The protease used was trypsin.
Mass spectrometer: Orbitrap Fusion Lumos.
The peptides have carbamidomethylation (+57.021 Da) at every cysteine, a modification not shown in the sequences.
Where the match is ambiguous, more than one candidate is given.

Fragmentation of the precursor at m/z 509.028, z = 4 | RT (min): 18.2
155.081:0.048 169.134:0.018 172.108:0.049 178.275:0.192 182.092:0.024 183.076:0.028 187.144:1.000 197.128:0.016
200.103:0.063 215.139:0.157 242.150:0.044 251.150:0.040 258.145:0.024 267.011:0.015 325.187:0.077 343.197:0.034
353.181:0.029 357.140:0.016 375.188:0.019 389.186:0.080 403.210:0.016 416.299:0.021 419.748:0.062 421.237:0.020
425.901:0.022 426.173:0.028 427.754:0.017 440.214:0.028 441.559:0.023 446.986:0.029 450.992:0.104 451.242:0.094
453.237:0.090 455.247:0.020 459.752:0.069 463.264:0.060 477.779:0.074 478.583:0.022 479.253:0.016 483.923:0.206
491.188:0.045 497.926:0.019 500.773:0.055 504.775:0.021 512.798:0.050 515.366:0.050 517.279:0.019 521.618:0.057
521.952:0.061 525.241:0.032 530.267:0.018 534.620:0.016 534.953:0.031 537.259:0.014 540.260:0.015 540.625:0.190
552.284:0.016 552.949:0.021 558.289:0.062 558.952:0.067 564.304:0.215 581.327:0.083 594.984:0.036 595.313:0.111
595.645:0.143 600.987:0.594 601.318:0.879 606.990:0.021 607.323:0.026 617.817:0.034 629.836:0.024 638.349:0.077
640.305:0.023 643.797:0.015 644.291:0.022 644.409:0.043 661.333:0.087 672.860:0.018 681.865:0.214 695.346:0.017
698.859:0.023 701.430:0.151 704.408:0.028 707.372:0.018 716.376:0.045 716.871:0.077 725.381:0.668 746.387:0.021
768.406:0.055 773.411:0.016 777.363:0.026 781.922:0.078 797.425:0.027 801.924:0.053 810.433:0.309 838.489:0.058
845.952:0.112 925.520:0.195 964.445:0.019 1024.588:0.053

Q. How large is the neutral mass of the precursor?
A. M = (m/z − 1.00728) × 4 = 2032.083 Da.

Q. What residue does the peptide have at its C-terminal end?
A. That is lysine (K).

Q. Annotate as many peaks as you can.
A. y3 416.299; y4 515.366; y5 644.409; y6 701.430; y7 838.489; y7^2 419.748; y8 925.520; y8^2 463.264; y9 1024.588; y9^2 512.798; y10^2 581.327; y11^2 638.349; y11^3 425.901; y12^2 681.865; y13^2 725.381; y13^3 483.923; y14^2 781.922; y14^3 521.618; y15^2 810.433; y15^3 540.625; y16^2 845.952; y16^3 564.304; y17^3 606.990; b2 215.139; b3 343.197; b14^2 695.346; y11-NH3^2 629.836; y12-H2O^2 672.860; y13-H2O^2 716.376; y13-NH3^2 716.871; y14-NH3^2 773.411; y15-NH3^2 801.924; b2-H2O 197.128; b3-H2O 325.187; a2 187.144; prec-NH3^4 504.775; int. QA-CO 172.108; int. QA 200.103; int. LQ 242.150; int. GLS 258.145; int. SSNH 426.173; y14^3 M+1 521.952; y17^3 M+1 607.323

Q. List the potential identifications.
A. TLQAGLSSNHVSHGEVLRK (0.99)

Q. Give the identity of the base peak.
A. For m/z 187.144, the assignment is a2: the first 2 residues (TL), charge 1+, minus CO.